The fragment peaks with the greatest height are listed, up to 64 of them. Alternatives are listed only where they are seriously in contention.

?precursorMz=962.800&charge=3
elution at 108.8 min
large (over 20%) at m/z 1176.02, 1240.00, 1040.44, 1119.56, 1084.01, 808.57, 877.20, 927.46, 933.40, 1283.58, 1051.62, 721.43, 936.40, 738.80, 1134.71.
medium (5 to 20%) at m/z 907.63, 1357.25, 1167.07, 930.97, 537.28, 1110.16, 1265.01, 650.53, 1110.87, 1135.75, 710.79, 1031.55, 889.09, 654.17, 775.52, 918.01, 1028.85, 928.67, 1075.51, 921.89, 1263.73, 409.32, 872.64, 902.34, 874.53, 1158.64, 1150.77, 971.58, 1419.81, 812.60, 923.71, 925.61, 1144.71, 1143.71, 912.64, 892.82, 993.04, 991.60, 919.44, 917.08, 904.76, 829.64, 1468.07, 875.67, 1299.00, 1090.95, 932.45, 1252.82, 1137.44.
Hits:
1) RVPSLM[Oxidation]DSQLYLGFEYYSAIQSM[Oxidation]R (99%)
Mods: oxidation on M6 and oxidation on M23
Monoisotopic mass: 2885.3728 Da
Cleavages seen: 13 of 23
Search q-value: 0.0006
Measured neutral mass: 2885.378 Da
Peak labels: y3 = 409.32, y4 = 537.28, y5 = 650.53, b11(2+) = 654.17, b12(2+) = 710.79, y6 = 721.43, y7 = 808.57, b14(2+) = 812.60, y14(2+) = 872.64, b15(2+) = 877.20, y8 = 971.58, y16(2+) = 993.04, b17(2+) = 1040.44, b18(2+) = 1084.01, y9 = 1134.71, y9 isotope = 1135.75, b10 = 1143.71, b20(2+) = 1176.02, b21(2+) = 1240.00, y10 = 1263.73, b22(2+) = 1283.58, b12 = 1419.81

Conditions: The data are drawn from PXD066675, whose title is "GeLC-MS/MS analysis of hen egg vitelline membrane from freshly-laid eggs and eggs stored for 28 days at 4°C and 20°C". The sample was taken from Gallus gallus. The study asks how the proteome of the hen egg vitelline membrane changes during 28 days of egg storage at 4 °C and at 20 °C. Membranes from freshly laid eggs and from stored eggs were pooled (six pools of four eggs per condition) and analysed by label-free GeLC-MS/MS in technical triplicate. Recorded for this sample: strain: Lohmann Tradition laying hens; material: egg vitelline membrane; time: 28 days storage; treatment: storage at 20 °C. Digestion enzyme: trypsin. The instrument in this experiment was LTQ Orbitrap Velos. Fragment masses are of low resolution, good to about 0.5 m/z.